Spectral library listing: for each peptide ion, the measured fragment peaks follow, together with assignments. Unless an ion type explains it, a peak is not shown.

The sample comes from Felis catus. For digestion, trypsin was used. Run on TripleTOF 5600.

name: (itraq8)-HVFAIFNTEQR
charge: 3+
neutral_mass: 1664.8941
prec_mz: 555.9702
mz: [110.072, 175.121, 286.149, 303.183, 305.214, 414.275, 442.273, 533.266, 541.339, 647.317, 688.412, 759.443, 794.375, 907.456, 978.507, 1125.583]
I: [999, 428, 170, 290, 618, 291, 703, 163, 401, 349, 301, 390, 856, 253, 413, 289]
annotation: ["Imm-H", "y1", "y2-17", "y2", "tag ion", "a1", "b1", "y4", "b2", "y5", "b3", "b4", "y6", "y7", "y8", "y9"]
Match probability: 99%